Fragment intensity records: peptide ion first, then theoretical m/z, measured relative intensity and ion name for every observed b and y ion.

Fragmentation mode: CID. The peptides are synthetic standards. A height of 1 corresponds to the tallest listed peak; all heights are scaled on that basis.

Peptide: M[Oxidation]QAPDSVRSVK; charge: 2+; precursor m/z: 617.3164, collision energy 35
246.18, 0.01 y2 / 276.10, 0.19 b2 / 333.21, 0.02 y3 /
338.21, 0.01 y6++ / 347.14, 0.37 b3 / 444.19, 0.08 b4 /
444.25, 0.08 y8++ / 451.21, 0.01 b8++ / 479.77, 0.12 y9++ /
489.31, 0.08 y4 / 494.73, 0.07 b9++ / 543.80, 0.03 y10++ /
544.26, 0.06 b10++ / 559.22, 0.17 b5 / 588.38, 0.05 y5 /
646.25, 0.01 b6 / 675.41, 0.33 y6 / 745.32, 0.01 b7 /
790.44, 0.03 y7 / 887.49, 1.00 y8 / 901.42, 0.03 b8 /
958.53, 0.32 y9 / 988.45, 0.02 b9 / 1086.59, 0.01 y10 /
1087.52, 0.13 b10

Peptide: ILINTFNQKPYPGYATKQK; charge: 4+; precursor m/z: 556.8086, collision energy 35
227.18, 0.05 b2 / 265.82, 0.01 y7+++ / 275.17, 0.01 y2 /
288.18, 0.01 y5++ / 298.17, 0.01 y8+++ / 340.26, 0.01 b3 /
352.52, 0.01 y9+++ / 369.71, 0.01 y6++ / 384.87, 0.01 y10+++ /
403.27, 0.01 y3 / 427.57, 0.01 y11+++ / 446.75, 0.01 y8++ /
454.30, 0.01 b4 / 470.26, 0.01 y12+++ / 504.31, 0.01 y4 /
508.27, 0.01 y13+++ / 536.81, 0.01 b9++ / 575.35, 0.01 y5 /
576.81, 0.02 y10++ / 585.34, 0.01 b10++ / 590.98, 0.03 y15+++ /
650.69, 0.01 b17+++ / 666.87, 1.00 b11++ / 693.37, 0.01 b18+++ /
702.42, 0.01 b6 / 704.38, 0.03 y18+++ / 704.88, 0.10 y12++ /
715.40, 0.01 b12++ / 738.41, 0.01 y6 / 743.91, 0.01 b13++ /
761.90, 0.01 y13++ / 795.44, 0.01 y7 / 816.46, 0.01 b7 /
825.44, 0.01 b14++ / 835.44, 0.01 y14++ / 885.96, 0.01 y15++ /
892.49, 0.01 y8 / 944.52, 0.01 b8 / 1072.61, 0.01 b9 /
1152.60, 0.01 y10 / 1169.67, 0.01 b10

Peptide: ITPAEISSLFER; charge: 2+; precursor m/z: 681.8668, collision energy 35
215.14, 0.01 b2 / 304.16, 0.01 y2 / 312.19, 0.01 b3 /
369.69, 0.01 y6++ / 383.23, 0.01 b4 / 451.23, 0.04 y3 /
490.76, 0.01 y8++ / 512.27, 0.02 b5 / 564.31, 0.02 y4 /
574.80, 1.00 y10++ / 625.32, 0.07 y11++ / 625.36, 0.07 b6 /
651.35, 0.05 y5 / 712.39, 0.02 b7 / 738.38, 0.07 y6 /
799.42, 0.01 b8 / 851.46, 0.05 y7 / 912.50, 0.02 b9 /
980.50, 0.03 y8 / 1051.54, 0.01 y9 / 1059.57, 0.01 b10 /
1148.59, 0.13 y10 / 1188.61, 0.01 b11 / 1249.64, 0.01 y11

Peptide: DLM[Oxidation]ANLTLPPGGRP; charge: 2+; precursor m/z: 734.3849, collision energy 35
229.12, 0.01 b2 / 272.17, 0.01 y2 / 329.19, 0.01 y3 /
347.21, 0.01 y7++ / 376.15, 0.01 b3 / 386.21, 0.01 y4 /
447.19, 0.01 b4 / 454.27, 0.01 y9++ / 483.27, 0.01 y5 /
511.29, 0.01 y10++ / 561.23, 0.01 b5 / 580.32, 1.00 y6 /
620.33, 0.02 y12++ / 674.32, 0.05 b6 / 676.85, 0.04 b13++ /
676.87, 0.04 y13++ / 693.40, 0.06 y7 / 775.37, 0.03 b7 /
794.45, 0.06 y8 / 888.45, 0.42 b8 / 907.54, 0.01 y9 /
985.50, 0.01 b9 / 1021.58, 0.01 y10 / 1082.56, 0.01 b10 /
1092.62, 0.01 y11 / 1139.58, 0.01 b11 / 1196.60, 0.01 b12 /
1239.65, 0.01 y12 / 1352.70, 0.01 b13 / 1352.74, 0.01 y13

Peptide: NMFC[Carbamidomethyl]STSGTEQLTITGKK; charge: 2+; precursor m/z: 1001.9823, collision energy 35
332.23, 0.13 y3 / 393.16, 0.31 b3 / 433.28, 0.33 y4 /
509.30, 0.01 y9++ / 546.36, 0.22 y5 / 553.19, 0.12 b4 /
559.82, 0.10 y10++ / 588.34, 0.08 y11++ / 640.22, 0.13 b5 /
647.41, 0.54 y6 / 682.38, 0.33 y13++ / 725.89, 0.19 y14++ /
741.27, 0.19 b6 / 760.49, 0.21 y7 / 828.30, 0.27 b7 /
879.44, 1.00 y16++ / 885.32, 0.23 b8 / 888.55, 0.47 y8 /
928.93, 0.34 b17++ / 944.96, 0.31 y17++ / 986.37, 0.32 b9 /
1017.59, 0.21 y9 / 1118.64, 0.41 y10 / 1175.66, 0.89 y11 /
1243.47, 0.16 b11 / 1262.70, 0.71 y12 / 1356.56, 0.28 b12 /
1363.74, 0.50 y13 / 1450.77, 0.49 y14 / 1457.60, 0.09 b13 /
1570.69, 0.04 b14 / 1610.81, 0.29 y15 / 1671.74, 0.01 b15 /
1728.76, 0.02 b16 / 1757.87, 0.04 y16

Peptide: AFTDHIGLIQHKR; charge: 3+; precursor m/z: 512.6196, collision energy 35
152.11, 0.01 y2++ / 175.12, 0.15 y1 / 219.11, 0.13 b2 /
286.63, 0.07 b5++ / 303.21, 0.06 y2 / 320.16, 0.02 b3 /
341.21, 0.06 y5++ / 343.17, 0.04 b6++ / 397.75, 0.10 y6++ /
426.26, 0.17 y7++ / 428.22, 0.47 b8++ / 435.19, 0.11 b4 /
440.27, 0.31 y3 / 482.81, 0.22 y8++ / 484.76, 0.55 b9++ /
551.34, 0.21 y9++ / 568.33, 0.11 y4 / 572.25, 0.05 b5 /
608.85, 0.14 y10++ / 617.32, 0.05 b11++ / 659.37, 1.00 y11++ /
681.37, 0.10 b12++ / 681.42, 0.10 y5 / 685.33, 0.03 b6 /
732.91, 0.05 y12++ / 742.35, 0.02 b7 / 794.50, 0.02 y6 /
851.52, 0.05 y7 / 855.44, 0.06 b8 / 964.61, 0.01 y8 /
968.52, 0.02 b9 / 1096.58, 0.01 b10

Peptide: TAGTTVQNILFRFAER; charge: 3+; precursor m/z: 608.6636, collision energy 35
173.09, 0.01 b2 / 230.11, 0.01 b3 / 304.16, 0.01 y2 /
331.16, 0.01 b4 / 339.69, 0.01 y5++ / 413.22, 0.01 y6++ /
432.21, 0.01 b5 / 469.76, 0.02 y7++ / 522.27, 0.01 y4 /
526.31, 0.01 y8++ / 531.28, 0.01 b6 / 583.33, 0.03 y9++ /
647.36, 0.09 y10++ / 659.34, 0.01 b7 / 696.89, 0.05 y11++ /
725.40, 0.01 b13++ / 747.41, 0.20 y12++ / 760.91, 0.01 b14++ /
773.38, 0.01 b8 / 797.94, 0.09 y13++ / 826.45, 1.00 y14++ /
861.97, 0.02 y15++ / 886.46, 0.01 b9 / 999.55, 0.01 b10 /
1051.60, 0.01 y8 / 1146.62, 0.01 b11

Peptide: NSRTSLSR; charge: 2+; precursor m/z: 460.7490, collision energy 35
175.12, 0.49 y1 / 202.08, 0.12 b2 / 230.12, 0.01 b4++ /
262.15, 0.21 y2 / 273.64, 0.01 b5++ / 282.16, 0.02 y5++ /
330.18, 0.08 b6++ / 358.18, 0.24 b3 / 360.21, 0.17 y6++ /
373.69, 0.07 b7++ / 375.24, 0.21 y3 / 403.73, 0.20 y7++ /
462.27, 0.05 y4 / 546.26, 0.16 b5 / 563.31, 1.00 y5 /
659.35, 0.53 b6 / 719.42, 0.09 y6 / 746.38, 0.70 b7 /
806.45, 0.02 y7

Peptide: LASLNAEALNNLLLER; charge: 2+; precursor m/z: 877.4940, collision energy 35
272.16, 0.02 b3 / 304.16, 0.16 y2 / 385.24, 0.02 b4 /
417.25, 0.50 y3 / 499.29, 0.09 b5 / 528.31, 0.01 y9++ /
530.33, 0.48 y4 / 570.32, 0.11 b6 / 628.35, 0.01 y11++ /
643.41, 0.23 y5 / 685.38, 0.01 y12++ / 699.37, 0.13 b7 /
741.92, 0.09 y13++ / 757.46, 0.33 y6 / 770.40, 0.15 b8 /
785.43, 0.07 y14++ / 820.95, 0.02 y15++ / 871.50, 0.68 y7 /
883.49, 0.02 b9 / 984.58, 0.77 y8 / 997.53, 0.08 b10 /
1055.62, 1.00 y9 / 1111.57, 0.08 b11 / 1184.66, 0.75 y10 /
1224.66, 0.22 b12 / 1255.70, 0.39 y11 / 1337.74, 0.26 b13 /
1369.74, 0.29 y12 / 1450.83, 0.12 b14 / 1482.83, 0.01 y13 /
1569.86, 0.02 y14 / 1579.87, 0.08 b15 / 1640.90, 0.01 y15

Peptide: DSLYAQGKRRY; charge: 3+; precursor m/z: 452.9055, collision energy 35
182.08, 0.01 y1 / 203.07, 0.04 b2 / 247.65, 0.01 y3++ /
311.69, 0.01 y4++ / 316.15, 0.02 b3 / 338.18, 0.01 y2 /
340.20, 0.01 y5++ / 404.23, 0.03 y6++ / 439.75, 0.26 y7++ /
479.21, 0.01 b4 / 510.27, 0.01 b9++ / 521.28, 1.00 y8++ /
550.25, 0.01 b5 / 577.83, 0.34 y9++ / 588.32, 0.01 b10++ /
621.34, 0.02 y10++ / 622.38, 0.01 y4 / 678.31, 0.01 b6 /
679.40, 0.01 y5 / 735.33, 0.01 b7

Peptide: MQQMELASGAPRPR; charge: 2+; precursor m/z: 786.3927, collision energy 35
260.11, 0.30 b2 / 272.17, 0.36 y2 / 388.16, 0.50 b3 /
406.23, 0.12 y8++ / 428.27, 0.05 y3 / 462.77, 0.70 y9++ /
519.21, 0.19 b4 / 525.33, 0.67 y4 / 527.29, 0.26 y10++ /
592.81, 0.49 y11++ / 596.36, 0.27 y5 / 648.25, 0.79 b5 /
653.38, 0.59 y6 / 656.84, 0.46 y12++ / 699.34, 0.13 b13++ /
720.87, 0.39 y13++ / 740.42, 0.93 y7 / 761.33, 0.27 b6 /
811.45, 0.58 y8 / 832.37, 0.20 b7 / 919.40, 0.09 b8 /
924.54, 1.00 y9 / 976.42, 0.14 b9 / 1047.46, 0.26 b10 /
1053.58, 0.24 y10 / 1144.51, 0.02 b11 / 1184.62, 0.25 y11 /
1300.61, 0.76 b12 / 1312.68, 0.15 y12 / 1397.67, 0.14 b13 /
1440.74, 0.01 y13